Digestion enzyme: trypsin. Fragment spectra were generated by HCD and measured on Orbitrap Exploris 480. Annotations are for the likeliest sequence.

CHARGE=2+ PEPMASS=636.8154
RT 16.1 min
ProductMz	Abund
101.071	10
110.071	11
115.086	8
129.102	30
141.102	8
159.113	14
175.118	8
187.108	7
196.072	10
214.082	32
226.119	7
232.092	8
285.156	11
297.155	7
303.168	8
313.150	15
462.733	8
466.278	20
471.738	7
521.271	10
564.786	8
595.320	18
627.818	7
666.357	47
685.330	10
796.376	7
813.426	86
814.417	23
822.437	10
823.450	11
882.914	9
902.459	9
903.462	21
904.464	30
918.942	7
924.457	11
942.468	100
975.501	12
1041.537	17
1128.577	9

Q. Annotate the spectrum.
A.
ion	m/z
y7	942.468
y6	813.426
y5	666.357
b3-H2O	214.082
y1-H2O	129.102
y3	466.278
y4	595.320
y8	1041.537
b4-H2O	313.150
int. SV-CO	159.113
y7-H2O	924.457
y8²⁺	521.271
y9	1128.577
y7-H2O²⁺	462.733
b3	232.092
y9²⁺	564.786
y7²⁺	471.738
int. SV	187.108

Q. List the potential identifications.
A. GSSVEFAEYRK [high, 99%]

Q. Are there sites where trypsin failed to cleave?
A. Yes, 1: after R10.